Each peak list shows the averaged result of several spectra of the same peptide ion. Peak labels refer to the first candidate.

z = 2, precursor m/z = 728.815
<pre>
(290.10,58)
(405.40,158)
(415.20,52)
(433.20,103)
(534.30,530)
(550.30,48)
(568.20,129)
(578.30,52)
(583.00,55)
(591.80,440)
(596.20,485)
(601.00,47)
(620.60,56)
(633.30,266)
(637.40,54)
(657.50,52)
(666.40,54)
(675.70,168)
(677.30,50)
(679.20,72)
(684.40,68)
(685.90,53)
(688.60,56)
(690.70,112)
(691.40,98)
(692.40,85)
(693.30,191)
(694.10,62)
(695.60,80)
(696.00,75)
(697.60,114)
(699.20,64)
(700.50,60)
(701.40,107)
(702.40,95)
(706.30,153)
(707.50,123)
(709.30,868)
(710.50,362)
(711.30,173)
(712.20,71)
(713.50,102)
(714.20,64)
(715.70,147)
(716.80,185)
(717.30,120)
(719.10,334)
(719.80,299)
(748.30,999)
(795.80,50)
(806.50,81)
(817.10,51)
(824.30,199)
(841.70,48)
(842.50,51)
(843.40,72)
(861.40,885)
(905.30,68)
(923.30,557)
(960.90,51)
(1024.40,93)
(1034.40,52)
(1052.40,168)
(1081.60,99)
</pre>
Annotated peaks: {"y_2": 290.10, "y_4": 534.30, "y_5": 633.30, "y_6": 748.30, "y_7": 861.40, "y_8": 1024.40, "y_9": 1081.60, "y_10++": 591.80, "b_4": 433.20, "b_5": 596.20, "b_6": 709.30, "b_7": 824.30, "b_8": 923.30, "b_9": 1052.40, "y_7-H2O": 843.40, "b_4-H2O": 415.20, "b_5-H2O": 578.30, "b_8-H2O": 905.30, "b_9-H2O": 1034.40, "a_5": 568.20, "precursor-H2O++": 719.80}
Putative IDs:
#1 Q[-17.0265]YTGYLDVEDDR	99%
Calculated monoisotopic mass: 1455.6154 Da
Share of listed intensity explained: 60%
Backbone bonds with an ion: 9 of 11

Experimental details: Taxonomy: Schizosaccharomyces pombe. Fragmentation method: CID. Low-resolution MS/MS; allow 0.5 m/z on fragment masses.